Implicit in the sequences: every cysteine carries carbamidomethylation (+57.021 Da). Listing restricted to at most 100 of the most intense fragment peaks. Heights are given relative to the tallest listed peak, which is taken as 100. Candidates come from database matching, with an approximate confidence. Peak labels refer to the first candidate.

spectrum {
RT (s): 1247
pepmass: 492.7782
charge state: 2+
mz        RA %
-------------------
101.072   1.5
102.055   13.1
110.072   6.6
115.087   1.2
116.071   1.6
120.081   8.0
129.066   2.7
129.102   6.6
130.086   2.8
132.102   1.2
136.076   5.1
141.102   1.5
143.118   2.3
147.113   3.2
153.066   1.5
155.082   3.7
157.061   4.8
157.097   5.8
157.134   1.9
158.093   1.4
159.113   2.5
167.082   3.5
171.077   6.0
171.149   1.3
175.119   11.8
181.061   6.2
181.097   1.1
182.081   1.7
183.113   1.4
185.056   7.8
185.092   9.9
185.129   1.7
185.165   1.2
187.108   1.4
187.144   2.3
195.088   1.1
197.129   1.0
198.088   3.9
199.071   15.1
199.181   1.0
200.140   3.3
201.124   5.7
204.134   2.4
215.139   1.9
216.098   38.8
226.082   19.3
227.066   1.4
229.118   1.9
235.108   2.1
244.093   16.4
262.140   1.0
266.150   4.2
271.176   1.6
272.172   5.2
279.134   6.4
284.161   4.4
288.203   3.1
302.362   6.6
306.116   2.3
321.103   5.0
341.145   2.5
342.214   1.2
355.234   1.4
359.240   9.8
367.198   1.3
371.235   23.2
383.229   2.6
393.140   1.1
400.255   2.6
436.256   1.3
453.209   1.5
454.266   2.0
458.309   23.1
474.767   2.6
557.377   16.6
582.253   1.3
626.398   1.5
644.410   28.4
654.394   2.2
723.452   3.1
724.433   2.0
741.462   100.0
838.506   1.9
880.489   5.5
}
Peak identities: 102.055 [imm. E], 157.097 [PS-CO internal], 157.134 [AL-CO internal], 158.093 [y1-NH3], 159.113 [SV-CO internal], 167.082 [PS-H2O internal], 175.119 [y1], 185.092 [PS internal], 185.129 [AL internal], 187.108 [SV internal], 216.098 [a2], 226.082 [b2-H2O], 227.066 [b2-NH3], 244.093 [b2], 266.150 [PSV-H2O internal], 271.176 [y2-NH3], 284.161 [PSV internal], 288.203 [y2], 341.145 [b3], 342.214 [y3-NH3], 359.240 [y3], 371.235 [y7^2+], 383.229 [PSVV internal], 454.266 [PSVVA internal], 458.309 [y4], 557.377 [y5], 626.398 [y6-H2O], 644.410 [y6], 723.452 [y7-H2O], 724.433 [y7-NH3], 741.462 [y7]
Peptide matches: {"NEPSVVALR": "99%"}
Molecular formula: C42H73N13O14
Calculated monoisotopic mass: 983.5400 Da
Intensity explained: 68%
Backbone bonds with an ion: 7 of 8
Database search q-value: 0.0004
Protein: Cell shape-determining protein MreB (mreB_1, A0A0C9N220)
Specificity: one end was not made by the enzyme
Stretches of unproven order: N1-E2

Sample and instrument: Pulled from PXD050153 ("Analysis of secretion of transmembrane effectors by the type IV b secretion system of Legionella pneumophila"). Source organism: Legionella pneumophila. Protease used: trypsin. Fragment spectra were generated by HCD and measured on Q Exactive.